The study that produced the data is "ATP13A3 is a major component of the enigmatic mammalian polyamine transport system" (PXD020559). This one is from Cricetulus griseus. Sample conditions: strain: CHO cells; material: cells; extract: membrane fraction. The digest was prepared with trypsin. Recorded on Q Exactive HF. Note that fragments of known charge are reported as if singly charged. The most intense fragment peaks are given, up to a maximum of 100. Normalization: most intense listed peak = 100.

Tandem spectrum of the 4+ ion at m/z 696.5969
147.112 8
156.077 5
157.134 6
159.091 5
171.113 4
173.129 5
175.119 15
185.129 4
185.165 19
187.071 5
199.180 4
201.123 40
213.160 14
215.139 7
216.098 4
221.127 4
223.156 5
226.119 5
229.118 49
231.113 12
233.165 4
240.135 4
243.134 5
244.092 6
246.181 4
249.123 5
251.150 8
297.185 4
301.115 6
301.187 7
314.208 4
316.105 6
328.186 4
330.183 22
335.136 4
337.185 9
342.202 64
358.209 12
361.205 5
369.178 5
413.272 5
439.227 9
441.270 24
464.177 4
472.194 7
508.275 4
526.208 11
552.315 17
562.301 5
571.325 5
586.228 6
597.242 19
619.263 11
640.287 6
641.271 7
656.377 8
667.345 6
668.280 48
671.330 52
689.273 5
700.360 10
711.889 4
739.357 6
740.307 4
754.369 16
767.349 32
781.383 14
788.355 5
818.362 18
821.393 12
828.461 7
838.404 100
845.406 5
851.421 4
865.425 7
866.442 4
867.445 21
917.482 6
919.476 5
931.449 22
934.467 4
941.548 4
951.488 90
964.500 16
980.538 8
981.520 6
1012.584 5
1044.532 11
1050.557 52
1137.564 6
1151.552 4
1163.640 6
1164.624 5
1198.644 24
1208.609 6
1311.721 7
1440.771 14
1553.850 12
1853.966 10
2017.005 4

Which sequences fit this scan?
HIDC(cam)AAVYGNEIEIGEALKENVGPGK
Estimated confidence: 99%
Other candidates: n/a

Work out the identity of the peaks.
147.112: y1 | 223.156: a2 | 251.150: b2 | 301.115: int GNE | 301.187: y3 | 335.136: int YGN | 358.209: y4 | 464.177: int YGNE | 526.208: b4 | 562.301: y11-H2O++ | 571.325: y6 | 597.242: b5 | 640.287: a6 | 656.377: y13++ | 668.280: b6 | 700.360: y7 | 711.889: y14-H2O++ | 739.357: a7 | 767.349: b7 | 828.461: y8 | 941.548: y9 | 1012.584: y10 | 1198.644: y12 | 1311.721: y13 | 1440.771: y14 | 1553.850: y15 | 1853.966: y18 | 2017.005: y19

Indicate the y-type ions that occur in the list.
y1, y3, y4, y6, y7, y8, y9, y10, y12, y13, y14, y15, y18 and y19.

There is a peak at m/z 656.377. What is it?
The peak at m/z 656.377 comes from y13++, that is, the last 13 residues (IGEALKENVGPGK), charge 2+.

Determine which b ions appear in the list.
b2, b4, b5, b6 and b7.